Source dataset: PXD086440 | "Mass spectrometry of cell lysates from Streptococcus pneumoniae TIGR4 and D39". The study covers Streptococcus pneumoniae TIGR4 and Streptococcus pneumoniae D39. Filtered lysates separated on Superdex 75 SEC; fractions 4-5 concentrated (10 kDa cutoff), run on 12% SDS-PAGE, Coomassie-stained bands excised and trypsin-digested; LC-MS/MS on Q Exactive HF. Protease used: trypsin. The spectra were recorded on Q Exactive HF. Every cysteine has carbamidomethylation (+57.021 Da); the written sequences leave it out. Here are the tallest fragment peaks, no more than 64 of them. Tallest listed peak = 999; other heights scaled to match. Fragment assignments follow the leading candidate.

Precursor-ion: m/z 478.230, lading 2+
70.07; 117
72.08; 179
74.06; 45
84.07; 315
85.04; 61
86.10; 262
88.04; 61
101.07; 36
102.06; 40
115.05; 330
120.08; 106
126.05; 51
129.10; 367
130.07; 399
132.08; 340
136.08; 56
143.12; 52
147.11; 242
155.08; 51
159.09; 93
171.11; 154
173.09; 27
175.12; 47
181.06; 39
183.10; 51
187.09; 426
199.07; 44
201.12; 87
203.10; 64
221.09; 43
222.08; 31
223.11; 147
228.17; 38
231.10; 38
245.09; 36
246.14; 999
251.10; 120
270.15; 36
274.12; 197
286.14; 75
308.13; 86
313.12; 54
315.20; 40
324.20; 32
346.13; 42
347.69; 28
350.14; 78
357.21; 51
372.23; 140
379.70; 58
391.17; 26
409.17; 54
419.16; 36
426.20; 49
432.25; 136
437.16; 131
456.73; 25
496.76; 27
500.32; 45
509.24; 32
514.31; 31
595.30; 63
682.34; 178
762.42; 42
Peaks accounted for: 72.08 is imm. V | 102.06 is imm. E | 136.08 is imm. Y | 147.11 is y1 | 159.09 is imm. W | 228.17 is y2-H2O | 274.12 is b2 | 357.21 is y3-H2O | 426.20 is y7-NH3²⁺ | 432.25 is y4 | 595.30 is y5 | 682.34 is y6
Suggested sequence: SWSYGEVK (prob. 98%)
PTMs: none
Molecular formula: C44H62N10O14
Monoisotopic mass: 954.4447 Da
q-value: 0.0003
Species: Streptococcus pneumoniae
Measured neutral mass: 954.445 Da